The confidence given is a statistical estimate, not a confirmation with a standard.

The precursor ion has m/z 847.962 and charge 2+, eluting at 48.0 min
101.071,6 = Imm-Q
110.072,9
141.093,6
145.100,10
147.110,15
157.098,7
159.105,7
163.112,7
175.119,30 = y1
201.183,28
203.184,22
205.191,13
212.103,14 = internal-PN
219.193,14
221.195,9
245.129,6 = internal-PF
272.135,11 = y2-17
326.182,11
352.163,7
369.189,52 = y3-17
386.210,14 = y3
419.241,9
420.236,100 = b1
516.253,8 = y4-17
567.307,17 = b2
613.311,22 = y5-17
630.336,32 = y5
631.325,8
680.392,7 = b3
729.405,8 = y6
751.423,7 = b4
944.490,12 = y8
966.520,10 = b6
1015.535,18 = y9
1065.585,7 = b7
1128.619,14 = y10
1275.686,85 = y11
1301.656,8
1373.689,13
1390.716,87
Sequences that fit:
* [+304.2054]-N[+0.9840]FLASQVPFPNR (99%)
Modified residues: an iTRAQ 8-plex tag on the N-terminus and deamidation on N1 | Molecular formula: C71[13C]7H119N20[15N]O21 | Cleavages seen: 8 of 11 | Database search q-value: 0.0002 | From protein: 3-hydroxyacyl-CoA dehydrogenase type-2 (HSD17B10, A0A452F0G2) | Protein positions: 215-226 | Order not fixed by the main ion series: S5-Q6, P8-F9, P10-N11

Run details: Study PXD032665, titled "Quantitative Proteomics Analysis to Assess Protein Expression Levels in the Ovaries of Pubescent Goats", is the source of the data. Organism: Capra hircus. Recorded for this sample: strain: Anhui white goat; material: ovary; itraq mix: prepubertal and pubertal ovaries. Digest: trypsin. The experiment used Q Exactive HF as its mass spectrometer.